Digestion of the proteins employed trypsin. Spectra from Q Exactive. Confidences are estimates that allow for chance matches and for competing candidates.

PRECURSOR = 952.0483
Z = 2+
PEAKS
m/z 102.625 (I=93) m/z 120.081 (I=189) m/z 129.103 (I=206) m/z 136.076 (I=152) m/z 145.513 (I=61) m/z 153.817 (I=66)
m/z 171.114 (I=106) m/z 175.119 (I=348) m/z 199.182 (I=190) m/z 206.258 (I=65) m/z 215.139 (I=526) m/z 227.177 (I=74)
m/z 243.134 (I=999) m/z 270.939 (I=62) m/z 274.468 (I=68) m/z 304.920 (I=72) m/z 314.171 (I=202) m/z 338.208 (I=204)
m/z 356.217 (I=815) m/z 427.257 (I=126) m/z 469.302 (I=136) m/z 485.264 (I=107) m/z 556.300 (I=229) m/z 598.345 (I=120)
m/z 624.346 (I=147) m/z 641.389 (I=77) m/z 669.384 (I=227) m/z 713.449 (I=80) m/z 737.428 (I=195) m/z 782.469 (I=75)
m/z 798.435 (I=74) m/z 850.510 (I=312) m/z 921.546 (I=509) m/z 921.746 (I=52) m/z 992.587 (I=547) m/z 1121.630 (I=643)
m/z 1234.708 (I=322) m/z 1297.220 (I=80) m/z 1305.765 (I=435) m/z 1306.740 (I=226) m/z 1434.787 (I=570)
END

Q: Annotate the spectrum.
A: y1 +R at 175.12 | y5 at 624.35 | y6 +I at 737.43 | y7 +L at 850.51 | y8 +A at 921.55 | y9 +A at 992.59 | y10 +E at 1121.63 | y11 +I at 1234.71 | y12 +A at 1305.77 | y13 +E at 1434.79 | b2 +EI at 243.13 | b3 +I at 356.22 | b4 +I at 469.30 | b5 +E at 598.35 | b6 +A at 669.38 | b7 +I at 782.47 | b3-H2O at 338.21 | a2 at 215.14 | a6 at 641.39 | internal-II-CO at 199.18 | internal-II at 227.18 | internal-IEA at 314.17 | internal-IIEA at 427.26 | immonium Y at 136.08

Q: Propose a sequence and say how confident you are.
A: EIIIEAIEAALISAYKR (prob. 0.99)

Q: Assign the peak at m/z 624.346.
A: The peak at m/z 624.346 belongs to y5, i.e. the last 5 residues (SAYKR), charge 1+.